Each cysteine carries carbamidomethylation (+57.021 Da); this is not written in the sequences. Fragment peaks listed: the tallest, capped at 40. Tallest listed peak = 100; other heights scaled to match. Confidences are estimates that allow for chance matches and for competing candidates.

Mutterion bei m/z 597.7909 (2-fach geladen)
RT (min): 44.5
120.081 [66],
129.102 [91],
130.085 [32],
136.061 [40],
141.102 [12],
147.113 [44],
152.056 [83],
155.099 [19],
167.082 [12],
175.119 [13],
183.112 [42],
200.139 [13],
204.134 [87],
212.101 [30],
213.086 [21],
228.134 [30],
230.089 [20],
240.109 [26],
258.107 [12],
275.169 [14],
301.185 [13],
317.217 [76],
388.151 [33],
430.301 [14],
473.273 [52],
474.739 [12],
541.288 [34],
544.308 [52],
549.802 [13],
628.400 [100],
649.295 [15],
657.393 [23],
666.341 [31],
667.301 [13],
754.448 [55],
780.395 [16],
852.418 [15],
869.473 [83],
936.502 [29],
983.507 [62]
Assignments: 147.113 = y1 +K; 204.134 = y2 +G; 301.185 = y3 +P; 544.308 = y6 +VGS; 657.393 = y7 +L; 228.134 = b2 +IN; 129.102 = y1-H2O; 130.085 = y1-NH3; 869.473 = y9-H3PO4; 983.507 = y10-H3PO4; 200.139 = a2
Best hit: INT(ph)ELVGSPGK
Conf.: very high
Matched intensity: 37% | Bond coverage: 6 of 10

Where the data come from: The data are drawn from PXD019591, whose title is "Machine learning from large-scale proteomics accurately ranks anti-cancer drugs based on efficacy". The sample was sourced from Homo sapiens. Conditions of this sample: material: cancer cell line. Digestion protease: trypsin. The instrument in this experiment was Q Exactive Plus.